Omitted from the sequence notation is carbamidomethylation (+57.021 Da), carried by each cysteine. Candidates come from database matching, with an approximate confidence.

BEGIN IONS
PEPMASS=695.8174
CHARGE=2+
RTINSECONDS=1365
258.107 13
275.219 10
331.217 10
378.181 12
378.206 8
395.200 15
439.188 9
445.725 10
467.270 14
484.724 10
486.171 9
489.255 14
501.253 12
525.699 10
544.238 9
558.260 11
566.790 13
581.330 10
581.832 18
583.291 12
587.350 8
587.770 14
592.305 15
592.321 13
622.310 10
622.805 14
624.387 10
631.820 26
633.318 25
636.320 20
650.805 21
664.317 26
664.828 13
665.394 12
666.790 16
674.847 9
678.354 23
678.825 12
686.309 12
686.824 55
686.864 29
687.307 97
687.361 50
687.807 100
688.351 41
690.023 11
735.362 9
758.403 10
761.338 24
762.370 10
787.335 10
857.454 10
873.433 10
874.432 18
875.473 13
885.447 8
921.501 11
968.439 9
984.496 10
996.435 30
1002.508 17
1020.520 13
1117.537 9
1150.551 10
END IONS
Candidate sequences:
- RFNAFCAEYGR, probability 0.90
PTMs: only the fixed ones | Chemical formula: C61H87N19O17S | Calculated monoisotopic mass: 1389.6248 Da | Share of listed intensity explained: 32% | Cleavages seen: 4 of 10 | Protein match: Diaminopimelate decarboxylase (lysA, A0ABY0LP54)
Assigned peaks:
y3-NH3	378.181
y3	395.200
b4	489.255
y9^2+	544.238
b5	636.320
precursor-H2O^2+	686.824
precursor-NH3^2+	687.307
precursor-NH3^2+ isotope	687.807
a8	968.439
b8	996.435

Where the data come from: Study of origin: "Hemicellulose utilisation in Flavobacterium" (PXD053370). The sample under study is from Flavobacterium sp. F52. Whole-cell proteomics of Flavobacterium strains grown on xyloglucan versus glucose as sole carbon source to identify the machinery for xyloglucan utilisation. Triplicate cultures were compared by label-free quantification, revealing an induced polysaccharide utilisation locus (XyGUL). Recorded for this sample: strain: DSM2064 (UW101); material: whole cells; medium: minimal A medium with xyloglucan. The proteins had been digested by trypsin. The instrument used was Orbitrap Fusion.